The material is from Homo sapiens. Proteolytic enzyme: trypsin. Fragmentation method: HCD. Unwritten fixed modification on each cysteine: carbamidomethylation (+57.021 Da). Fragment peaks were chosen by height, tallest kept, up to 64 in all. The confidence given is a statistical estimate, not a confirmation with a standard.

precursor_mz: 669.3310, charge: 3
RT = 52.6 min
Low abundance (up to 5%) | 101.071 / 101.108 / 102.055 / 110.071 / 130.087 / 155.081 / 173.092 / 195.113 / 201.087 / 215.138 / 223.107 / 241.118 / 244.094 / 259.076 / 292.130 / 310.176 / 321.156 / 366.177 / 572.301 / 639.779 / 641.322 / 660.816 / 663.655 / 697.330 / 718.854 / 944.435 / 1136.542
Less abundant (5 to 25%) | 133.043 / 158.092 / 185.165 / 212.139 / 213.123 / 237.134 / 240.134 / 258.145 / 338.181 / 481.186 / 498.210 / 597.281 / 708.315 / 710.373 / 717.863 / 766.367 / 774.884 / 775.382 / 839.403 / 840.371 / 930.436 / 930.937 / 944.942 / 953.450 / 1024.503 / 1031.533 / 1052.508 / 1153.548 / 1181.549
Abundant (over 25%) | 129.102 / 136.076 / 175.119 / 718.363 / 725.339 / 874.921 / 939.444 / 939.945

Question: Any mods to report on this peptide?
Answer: No, nothing to report.

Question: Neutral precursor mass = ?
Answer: It comes to 2004.971 Da, via (m/z − 1.00728) × 3.

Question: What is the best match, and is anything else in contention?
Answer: KEAENPREVLDQVCYR
Confidence: 0.99

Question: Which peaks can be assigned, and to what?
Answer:
101.071 imm Q
101.108 a1
102.055 imm E
133.043 imm C(cam)
136.076 imm Y
158.092 y1-NH3
173.092 int EA-CO
175.119 y1
201.087 int EA
240.134 b2-H2O
241.118 b2-NH3
244.094 int EN
258.145 b2
321.156 y2-NH3
338.181 y2
481.186 y3-NH3
498.210 y3
597.281 y4
641.322 b11^2+
660.816 y10-NH3^2+
663.655 parent-NH3^3+
708.315 y5-NH3
717.863 y11^2+
718.363 y11^2+ isotope
725.339 y5
766.367 y12-NH3^2+
774.884 y12^2+
775.382 y12^2+ isotope
839.403 y13^2+
840.371 y6
874.921 y14^2+
930.436 y15-H2O^2+
930.937 y15-NH3^2+
939.444 y15^2+
939.945 y15^2+ isotope
953.450 y7
1052.508 y8
1181.549 y9

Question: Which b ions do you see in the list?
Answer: b2 and b11.

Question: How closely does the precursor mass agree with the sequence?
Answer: Calculation gives m/z 669.3302, hence an error of +1.2 ppm.

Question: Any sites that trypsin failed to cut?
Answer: 2 in total, after K1 and R7.

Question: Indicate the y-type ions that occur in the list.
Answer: y1, y2, y3, y4, y5, y6, y7, y8, y9, y11, y12, y13, y14 and y15.